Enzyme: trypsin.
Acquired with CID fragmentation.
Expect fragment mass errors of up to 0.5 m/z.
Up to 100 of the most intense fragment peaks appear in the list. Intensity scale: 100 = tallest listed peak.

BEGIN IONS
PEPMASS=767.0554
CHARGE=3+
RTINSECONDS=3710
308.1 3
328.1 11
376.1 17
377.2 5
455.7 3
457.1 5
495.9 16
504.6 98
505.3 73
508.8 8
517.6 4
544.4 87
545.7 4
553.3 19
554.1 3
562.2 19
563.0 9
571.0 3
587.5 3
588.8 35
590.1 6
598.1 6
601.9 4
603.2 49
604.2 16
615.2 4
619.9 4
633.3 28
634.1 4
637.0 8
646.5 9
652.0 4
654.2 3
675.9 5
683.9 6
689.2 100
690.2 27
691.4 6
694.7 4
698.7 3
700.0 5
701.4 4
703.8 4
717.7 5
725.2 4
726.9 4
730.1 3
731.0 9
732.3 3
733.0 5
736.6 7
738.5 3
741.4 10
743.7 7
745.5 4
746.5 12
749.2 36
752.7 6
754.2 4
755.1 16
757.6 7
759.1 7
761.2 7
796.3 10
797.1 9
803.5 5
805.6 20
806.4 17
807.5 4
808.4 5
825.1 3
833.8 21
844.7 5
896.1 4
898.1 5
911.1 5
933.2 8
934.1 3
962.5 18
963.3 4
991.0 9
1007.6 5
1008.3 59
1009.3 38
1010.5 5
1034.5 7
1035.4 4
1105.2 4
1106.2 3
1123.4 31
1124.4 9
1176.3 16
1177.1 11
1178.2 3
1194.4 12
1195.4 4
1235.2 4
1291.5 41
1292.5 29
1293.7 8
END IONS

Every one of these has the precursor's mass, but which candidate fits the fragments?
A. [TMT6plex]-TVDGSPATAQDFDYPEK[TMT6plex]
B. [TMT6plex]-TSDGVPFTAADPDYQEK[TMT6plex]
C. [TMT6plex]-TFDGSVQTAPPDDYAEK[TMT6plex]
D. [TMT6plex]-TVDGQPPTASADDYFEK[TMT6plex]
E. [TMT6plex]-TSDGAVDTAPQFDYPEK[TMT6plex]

Candidate B.

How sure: confident
Fragment annotation: 376.1 is y1; 377.2 is y1 iso1; 504.6 is y6++; 505.3 is y2; 517.6 is b8++; 544.4 is b9-H2O++; 553.3 is b9++; 562.2 is a4 or y7++; 588.8 is b10++; 590.1 is b4; 615.2 is y3-H2O; 633.3 is y3; 634.1 is y3 iso1; 646.5 is b11++; 683.9 is y10++; 689.2 is b5; 690.2 is b5 iso1; 694.7 is b12++; 796.3 is y4; 805.6 is y12++; 833.8 is b14++; 962.5 is b16++; 1008.3 is y6; 1009.3 is y6 iso1; 1034.5 is b8; 1035.4 is b8 iso1; 1123.4 is y7; 1124.4 is y7 iso1; 1176.3 is b10; 1194.4 is y8; 1195.4 is y8 iso1; 1291.5 is b11; 1292.5 is b11 iso1